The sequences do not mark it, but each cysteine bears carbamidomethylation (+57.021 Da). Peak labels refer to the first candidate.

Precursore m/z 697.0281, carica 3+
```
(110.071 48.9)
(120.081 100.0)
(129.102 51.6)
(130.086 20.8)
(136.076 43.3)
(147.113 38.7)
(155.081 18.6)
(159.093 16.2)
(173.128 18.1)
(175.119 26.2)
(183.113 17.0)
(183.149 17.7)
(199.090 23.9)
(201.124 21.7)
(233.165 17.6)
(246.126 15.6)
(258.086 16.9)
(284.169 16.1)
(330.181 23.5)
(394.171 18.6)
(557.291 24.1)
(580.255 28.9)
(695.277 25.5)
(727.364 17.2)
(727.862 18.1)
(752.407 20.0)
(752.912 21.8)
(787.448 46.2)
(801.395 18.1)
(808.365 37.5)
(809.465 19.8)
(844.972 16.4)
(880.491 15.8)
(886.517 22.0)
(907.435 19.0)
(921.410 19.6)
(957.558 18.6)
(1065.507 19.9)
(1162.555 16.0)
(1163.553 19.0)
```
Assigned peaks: y1 at 147.113; y3 at 394.171; y4 at 580.255; y5 at 695.277; y6 at 808.365; y7 at 907.435; y9 at 1065.507; y10 at 1162.555; b5 at 557.291; y1-18 at 129.102; y1-17 at 130.086; imm. W at 159.093; y10+i at 1163.553
Top hit: VSEQIVIGTPGTVLDWCSK
ID confidence: confident, 99%
Monoisotopic mass: 2088.0561 Da; Precursor error: +3.0 ppm; Intensity explained: 33%; Bonds covered: 9 of 18; Neutral mass: 2088.062 Da; Residues the ladder does not order: V1-I5, V6-T9, G11-T12, C17-S18

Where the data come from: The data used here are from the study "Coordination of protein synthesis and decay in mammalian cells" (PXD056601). Sample species: Mus musculus. Digestion was done with trypsin. Recorded with HCD fragmentation (instrument: Orbitrap Exploris 480).